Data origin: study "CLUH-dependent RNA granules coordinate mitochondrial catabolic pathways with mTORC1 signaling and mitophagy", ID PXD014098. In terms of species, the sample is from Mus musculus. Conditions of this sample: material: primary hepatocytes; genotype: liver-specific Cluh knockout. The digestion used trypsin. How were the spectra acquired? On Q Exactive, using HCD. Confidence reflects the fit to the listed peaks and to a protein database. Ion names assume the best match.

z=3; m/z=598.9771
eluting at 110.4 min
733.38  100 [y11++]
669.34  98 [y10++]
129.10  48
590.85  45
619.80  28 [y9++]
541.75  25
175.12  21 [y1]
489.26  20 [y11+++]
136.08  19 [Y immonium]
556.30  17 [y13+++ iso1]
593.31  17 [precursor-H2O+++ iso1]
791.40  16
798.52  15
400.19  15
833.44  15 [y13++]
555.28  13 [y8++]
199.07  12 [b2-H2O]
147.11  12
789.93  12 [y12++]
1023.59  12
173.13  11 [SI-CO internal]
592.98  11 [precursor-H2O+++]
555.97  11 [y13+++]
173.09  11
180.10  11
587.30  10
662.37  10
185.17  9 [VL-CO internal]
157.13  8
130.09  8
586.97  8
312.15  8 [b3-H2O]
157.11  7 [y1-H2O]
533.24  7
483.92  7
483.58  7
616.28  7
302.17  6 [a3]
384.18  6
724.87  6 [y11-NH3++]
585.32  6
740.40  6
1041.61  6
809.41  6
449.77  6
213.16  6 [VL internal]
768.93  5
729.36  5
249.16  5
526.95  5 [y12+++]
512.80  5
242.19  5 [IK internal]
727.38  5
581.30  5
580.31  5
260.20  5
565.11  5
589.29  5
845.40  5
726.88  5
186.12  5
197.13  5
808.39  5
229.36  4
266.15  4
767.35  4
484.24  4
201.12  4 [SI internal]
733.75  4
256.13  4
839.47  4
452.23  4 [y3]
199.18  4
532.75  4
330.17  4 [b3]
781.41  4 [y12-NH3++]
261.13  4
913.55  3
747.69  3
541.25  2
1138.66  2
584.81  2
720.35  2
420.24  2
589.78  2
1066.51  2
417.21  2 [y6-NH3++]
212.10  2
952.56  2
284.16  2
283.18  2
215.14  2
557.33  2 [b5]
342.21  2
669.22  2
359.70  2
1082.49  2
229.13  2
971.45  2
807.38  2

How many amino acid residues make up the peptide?
14 residues.

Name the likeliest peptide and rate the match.
[Acetyl]-SSIKVEC[Carbamidomethyl]VLRENYR (99%)
Probably mixed in: RQDLLNVLAR, charge 2, m/z 599.36; its peaks: b3 400.19, b6 740.40, y7 798.52, b7 839.47, b8 952.56, b9 1023.59, y9 1041.61